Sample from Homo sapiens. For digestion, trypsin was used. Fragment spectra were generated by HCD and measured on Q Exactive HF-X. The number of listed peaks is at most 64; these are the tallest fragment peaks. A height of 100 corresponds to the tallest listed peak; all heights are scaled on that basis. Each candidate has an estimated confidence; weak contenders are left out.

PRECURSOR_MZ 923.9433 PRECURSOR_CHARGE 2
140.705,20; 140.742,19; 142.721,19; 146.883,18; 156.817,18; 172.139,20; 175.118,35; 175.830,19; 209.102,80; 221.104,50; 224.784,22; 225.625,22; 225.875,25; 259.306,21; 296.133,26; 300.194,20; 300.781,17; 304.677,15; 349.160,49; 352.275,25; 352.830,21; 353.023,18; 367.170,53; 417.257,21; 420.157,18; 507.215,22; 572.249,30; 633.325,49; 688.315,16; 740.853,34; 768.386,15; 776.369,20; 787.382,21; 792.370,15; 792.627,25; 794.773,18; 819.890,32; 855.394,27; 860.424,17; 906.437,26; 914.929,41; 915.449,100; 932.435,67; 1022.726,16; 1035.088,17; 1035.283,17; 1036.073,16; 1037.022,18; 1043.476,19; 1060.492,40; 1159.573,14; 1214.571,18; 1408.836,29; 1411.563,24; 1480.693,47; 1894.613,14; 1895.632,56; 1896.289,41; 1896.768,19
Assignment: HASAPSHVQPSDSEKNR - confident
Modifications: none
Precursor mass error: +0.1 ppm
Matched intensity: 49%
From protein: TBC1 domain family member 4 (TBC1D4, O60343)
Species: Homo sapiens
Order not shown by the fragments: P5-H7, P10-D12, S13-E14, K15-N16
Fragment matches: 175.118 y1; 417.257 y3; 633.325 y5; 932.435 y8; 1060.492 y9; 1159.573 y10; 1480.693 y13; 740.853 y13++; 776.369 y14++; 819.890 y15++; 855.394 y16++; 209.102 b2; 296.133 b3; 367.170 b4; 688.315 b7; 787.382 b8; 915.449 b9; 1214.571 b12; 1043.476 y9-NH3; 349.160 b4-H2O; 914.929 precursor-H2O++